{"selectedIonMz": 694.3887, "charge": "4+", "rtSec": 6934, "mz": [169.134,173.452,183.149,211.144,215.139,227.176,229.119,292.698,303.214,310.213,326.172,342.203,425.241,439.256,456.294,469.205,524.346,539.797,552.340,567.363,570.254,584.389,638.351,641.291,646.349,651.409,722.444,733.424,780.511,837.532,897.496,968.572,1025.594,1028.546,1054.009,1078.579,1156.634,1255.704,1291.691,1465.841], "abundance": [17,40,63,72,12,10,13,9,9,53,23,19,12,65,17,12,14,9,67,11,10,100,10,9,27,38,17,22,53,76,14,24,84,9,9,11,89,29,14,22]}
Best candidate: PLVEIVATGTGGVDPLVMGMGPVPAIRK (high, 99%)
Chemical formula: C124H212N32O35S2; Theoretical neutral mass: 2773.5234 Da; Order not fixed by the main ion series: P1-L2, T8-T10, G11-D14, P15-L16, P22-V23, P24-I26, R27-K28
Peak annotations:
| m/z | ion |
|---|---|
| 303.214 | y2 |
| 584.389 | y5 |
| 292.698 | y5^2+ |
| 780.511 | y7 |
| 837.532 | y8 |
| 968.572 | y9 |
| 1025.594 | y10 |
| 1156.634 | y11 |
| 1255.704 | y12 |
| 1465.841 | y14 |
| 733.424 | y14^2+ |
| 897.496 | y18^2+ |
| 211.144 | b2 |
| 310.213 | b3 |
| 439.256 | b4 |
| 552.340 | b5 |
| 651.409 | b6 |
| 722.444 | b7 |
| 567.363 | y5-NH3 |
| 1291.691 | b14-H2O |
| 183.149 | a2 |
| 524.346 | a5 |
| 229.119 | int VE |
| 326.172 | int DPL |
| 342.203 | int LVE |
| 425.241 | int VDPL |

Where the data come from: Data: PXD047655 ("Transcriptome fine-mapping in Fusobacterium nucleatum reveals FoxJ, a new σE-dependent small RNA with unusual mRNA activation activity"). This one is from Fusobacterium nucleatum subsp. nucleatum ATCC 23726. Experimental condition: strain: ATCC 23726; material: cells; genome: NZ_CP028109.1. Digestion of the proteins employed trypsin. Instrument = Orbitrap Fusion; fragmentation = HCD.